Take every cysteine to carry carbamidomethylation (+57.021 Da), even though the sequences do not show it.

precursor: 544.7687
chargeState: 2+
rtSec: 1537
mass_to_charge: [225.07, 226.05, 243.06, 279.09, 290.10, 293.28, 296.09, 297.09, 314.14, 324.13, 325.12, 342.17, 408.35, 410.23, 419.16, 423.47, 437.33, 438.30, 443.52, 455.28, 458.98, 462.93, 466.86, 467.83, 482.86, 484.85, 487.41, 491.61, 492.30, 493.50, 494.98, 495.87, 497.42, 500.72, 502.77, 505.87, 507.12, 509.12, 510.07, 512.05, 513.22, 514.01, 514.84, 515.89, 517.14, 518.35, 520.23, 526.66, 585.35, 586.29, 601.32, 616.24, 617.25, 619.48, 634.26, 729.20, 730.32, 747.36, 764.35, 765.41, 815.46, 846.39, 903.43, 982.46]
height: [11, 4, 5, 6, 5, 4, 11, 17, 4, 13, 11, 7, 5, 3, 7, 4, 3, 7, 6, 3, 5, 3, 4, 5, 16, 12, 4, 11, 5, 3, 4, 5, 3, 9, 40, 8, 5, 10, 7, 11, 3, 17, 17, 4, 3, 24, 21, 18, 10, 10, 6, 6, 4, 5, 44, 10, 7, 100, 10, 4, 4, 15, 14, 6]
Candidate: ANGVLNTEDR, probability 0.99
Modified residues: none
Monoisotopic mass: 1087.5258 Da
Error: -2.7 ppm
Share of listed intensity explained: 40%
Backbone bonds with an ion: 7 of 9
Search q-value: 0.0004
Neutral mass: 1087.523 Da
Residues the ladder does not order: A1-N2, D9-R10
Fragment ions: 290.10 [y2 +DR], 419.16 [y3 +E], 520.23 [y4 +T], 634.26 [y5 +N], 747.36 [y6 +L], 846.39 [y7 +V], 903.43 [y8 +G], 243.06 [b3 +ANG], 342.17 [b4 +V], 455.28 [b5 +L], 616.24 [y5-H2O], 225.07 [b3-H2O], 324.13 [b4-H2O], 437.33 [b5-H2O], 438.30 [b5-NH3], 314.14 [a4]

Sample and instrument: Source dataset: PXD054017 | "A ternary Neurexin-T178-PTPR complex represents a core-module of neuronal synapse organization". Species in the dataset: Mus musculus and Rattus norvegicus. Sample conditions: material: brain membrane fraction; treatment: affinity purification with anti-NRX1A; method: Orbitrap Elite, CID top10. Protein digestion was performed with trypsin. The data were collected using CID fragmentation. Fragment m/z values are accurate only to about 0.5.